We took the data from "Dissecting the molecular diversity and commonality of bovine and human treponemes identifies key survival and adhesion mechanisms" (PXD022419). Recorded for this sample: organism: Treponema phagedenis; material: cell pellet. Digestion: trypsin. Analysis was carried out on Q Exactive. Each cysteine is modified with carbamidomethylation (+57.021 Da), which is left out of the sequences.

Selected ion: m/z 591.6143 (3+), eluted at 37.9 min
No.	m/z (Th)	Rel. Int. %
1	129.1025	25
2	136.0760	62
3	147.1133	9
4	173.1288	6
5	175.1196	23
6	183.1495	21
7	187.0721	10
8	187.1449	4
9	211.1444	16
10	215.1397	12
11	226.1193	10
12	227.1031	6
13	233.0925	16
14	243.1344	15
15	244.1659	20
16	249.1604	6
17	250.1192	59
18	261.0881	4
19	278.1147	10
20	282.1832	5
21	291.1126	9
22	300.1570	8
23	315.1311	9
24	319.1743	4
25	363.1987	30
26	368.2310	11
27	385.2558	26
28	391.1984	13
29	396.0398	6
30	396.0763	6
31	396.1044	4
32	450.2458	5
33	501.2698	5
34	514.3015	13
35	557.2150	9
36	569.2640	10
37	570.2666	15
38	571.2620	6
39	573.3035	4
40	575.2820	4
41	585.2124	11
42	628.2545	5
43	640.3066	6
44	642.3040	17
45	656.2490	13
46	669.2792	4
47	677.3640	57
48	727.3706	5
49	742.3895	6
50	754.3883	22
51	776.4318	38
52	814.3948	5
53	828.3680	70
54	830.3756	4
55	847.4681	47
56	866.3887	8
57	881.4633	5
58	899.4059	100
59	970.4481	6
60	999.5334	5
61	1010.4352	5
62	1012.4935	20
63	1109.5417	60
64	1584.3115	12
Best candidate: NYLEGSPLAGECTHPK (0.99)
Modifications: only the fixed ones | Calculated mass: 1771.8199 Da | Precursor error: +0.6 ppm | Explained intensity: 52%
Peaks accounted for:
* 147.1133 = y1 +K
* 244.1659 = y2 +P
* 642.3040 = y5 +CTH
* 828.3680 = y7 +GE
* 899.4059 = y8 +A
* 1012.4935 = y9 +L
* 1109.5417 = y10 +P
* 278.1147 = b2 +NY
* 391.1984 = b3 +L
* 129.1025 = y1-H2O
* 261.0881 = b2-NH3
* 250.1192 = a2
* 183.1495 = internal PL-CO
* 187.0721 = internal EG
* 211.1444 = internal PL
* 215.1397 = internal LE-CO
* 243.1344 = internal LE
* 282.1832 = internal PLA
* 300.1570 = internal LEG
* 136.0760 = imm Y